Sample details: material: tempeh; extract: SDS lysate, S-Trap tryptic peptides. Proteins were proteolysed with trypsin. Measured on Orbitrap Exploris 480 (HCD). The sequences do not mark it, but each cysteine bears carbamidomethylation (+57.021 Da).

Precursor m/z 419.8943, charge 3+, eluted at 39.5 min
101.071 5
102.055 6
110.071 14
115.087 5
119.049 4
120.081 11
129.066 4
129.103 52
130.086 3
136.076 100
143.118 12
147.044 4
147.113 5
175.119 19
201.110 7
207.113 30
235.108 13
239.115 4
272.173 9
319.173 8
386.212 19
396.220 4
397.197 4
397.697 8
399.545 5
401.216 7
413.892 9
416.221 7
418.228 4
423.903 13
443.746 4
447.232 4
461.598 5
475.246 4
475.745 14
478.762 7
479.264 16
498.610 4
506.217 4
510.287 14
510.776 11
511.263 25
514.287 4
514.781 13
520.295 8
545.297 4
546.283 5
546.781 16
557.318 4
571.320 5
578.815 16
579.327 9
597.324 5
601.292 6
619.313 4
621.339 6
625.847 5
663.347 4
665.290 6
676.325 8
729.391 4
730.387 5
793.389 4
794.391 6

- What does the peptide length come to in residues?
  Peptide length = 10 residues.

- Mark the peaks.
  175.12 = y1 +R, 272.17 = y2 +P, 520.30 = y4 +TF, 621.34 = y5 +T, 510.29 = y8^2+ +RLE, 578.82 = y9^2+ +H, 386.21 = y9^3+, 239.12 = b2 +TH, 319.17 = b5^2+ +RLE, 413.89 = parent-18^3+, 102.06 = immonium E, 110.07 = immonium H, 120.08 = immonium F

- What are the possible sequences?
  THRLETTFPR
Assignment confidence: 99%
Other possibilities: none in contention